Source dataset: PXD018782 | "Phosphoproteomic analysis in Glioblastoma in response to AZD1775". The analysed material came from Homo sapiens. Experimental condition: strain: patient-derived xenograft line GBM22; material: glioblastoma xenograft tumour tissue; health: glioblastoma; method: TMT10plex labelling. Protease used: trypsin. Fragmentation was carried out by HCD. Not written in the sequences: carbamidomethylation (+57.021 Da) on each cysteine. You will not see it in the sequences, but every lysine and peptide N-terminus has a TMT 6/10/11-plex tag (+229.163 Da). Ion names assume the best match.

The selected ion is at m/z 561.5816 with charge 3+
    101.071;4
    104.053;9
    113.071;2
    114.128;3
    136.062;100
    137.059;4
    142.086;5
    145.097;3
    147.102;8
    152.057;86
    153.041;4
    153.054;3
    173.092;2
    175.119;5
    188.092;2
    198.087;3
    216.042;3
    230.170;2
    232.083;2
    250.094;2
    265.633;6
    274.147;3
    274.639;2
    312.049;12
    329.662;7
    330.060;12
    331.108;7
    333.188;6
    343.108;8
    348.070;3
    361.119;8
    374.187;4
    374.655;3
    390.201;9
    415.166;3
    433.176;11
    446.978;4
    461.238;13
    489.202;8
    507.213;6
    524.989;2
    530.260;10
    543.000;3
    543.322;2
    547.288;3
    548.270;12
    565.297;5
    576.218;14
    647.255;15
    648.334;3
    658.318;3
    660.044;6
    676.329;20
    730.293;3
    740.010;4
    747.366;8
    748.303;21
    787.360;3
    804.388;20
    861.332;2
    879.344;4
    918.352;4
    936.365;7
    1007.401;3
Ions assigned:
- y1 +R, 175.119
- y3 +GT, 333.188
- y4 +Y[Phospho], 576.218
- y5 +A, 647.255
- y6 +T, 748.303
- y6(2+), 374.655
- y7 +M, 879.344
- y8 +G, 936.365
- y9 +A, 1007.401
- b1 +C, 390.201
- b2 +A, 461.238
- b3 +S, 548.270
- b4 +Q, 676.329
- b5 +A, 747.366
- b6 +G, 804.388
- y6-H2O, 730.293
- y7-H2O, 861.332
- y8-H2O, 918.352
- b3-H2O, 530.260
- b4-H2O, 658.318
- b6-NH3, 787.360
- a4, 648.334
- immonium Q, 101.071
- immonium M, 104.053
- immonium Y(ph), 216.042
- whole tag, 230.170
Call: CASQAGMTAY[Phospho]GTR [0.99]
PTMs: phosphorylation on Y10 | Elemental formula: C62[13C]4H109N19[15N]O25PS2 | Mass error: +4.4 ppm | Intensity explained: 37% | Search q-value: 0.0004 | Precursor neutral mass: 1681.723 Da | Order taken from the database: G11-T12